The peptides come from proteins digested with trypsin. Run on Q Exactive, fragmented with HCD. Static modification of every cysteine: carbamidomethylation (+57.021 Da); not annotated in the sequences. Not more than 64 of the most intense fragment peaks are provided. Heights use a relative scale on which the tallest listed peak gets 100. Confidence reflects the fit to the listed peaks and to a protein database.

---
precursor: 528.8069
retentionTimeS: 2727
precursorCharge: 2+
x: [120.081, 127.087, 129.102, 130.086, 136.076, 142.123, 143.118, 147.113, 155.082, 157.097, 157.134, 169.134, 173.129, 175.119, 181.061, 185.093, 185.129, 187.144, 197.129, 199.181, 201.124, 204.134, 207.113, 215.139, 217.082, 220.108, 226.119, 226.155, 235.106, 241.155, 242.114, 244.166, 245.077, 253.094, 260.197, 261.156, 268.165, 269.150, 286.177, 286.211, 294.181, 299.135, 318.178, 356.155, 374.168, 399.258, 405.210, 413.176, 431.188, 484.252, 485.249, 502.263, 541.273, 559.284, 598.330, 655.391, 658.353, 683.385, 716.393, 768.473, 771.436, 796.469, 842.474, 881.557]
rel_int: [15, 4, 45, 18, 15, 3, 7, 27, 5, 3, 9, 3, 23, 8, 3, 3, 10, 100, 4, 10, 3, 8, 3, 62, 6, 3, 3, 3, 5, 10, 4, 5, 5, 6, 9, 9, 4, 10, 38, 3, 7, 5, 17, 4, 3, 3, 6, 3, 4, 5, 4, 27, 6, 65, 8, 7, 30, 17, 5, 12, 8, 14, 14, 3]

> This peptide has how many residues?
Number of residues: 12.

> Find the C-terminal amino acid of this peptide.
Lysine, symbol K.

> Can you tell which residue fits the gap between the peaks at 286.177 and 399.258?
A difference of 113.081 is observed; it matches leucine or isoleucine (L/I), residue mass 113.084.

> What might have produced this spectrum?
TLALVGPSGGGK, probability 0.99

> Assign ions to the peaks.
127.087: GP-CO internal | 129.102: y1-H2O | 130.086: y1-NH3 | 147.113: y1 | 155.082: GP internal | 157.097: VG internal | 157.134: LA-CO internal | 185.093: PS internal | 185.129: LA internal | 187.144: a2 | 197.129: b2-H2O | 204.134: y2 | 215.139: b2 | 242.114: GPS internal | 261.156: y3 | 268.165: b3-H2O | 286.177: b3 | 299.135: GPSG internal | 318.178: y4 | 356.155: PSGGG internal | 399.258: b4 | 405.210: y5 | 484.252: y6-H2O | 502.263: y6 | 541.273: y7-H2O | 559.284: y7 | 658.353: y8 | 771.436: y9 | 842.474: y10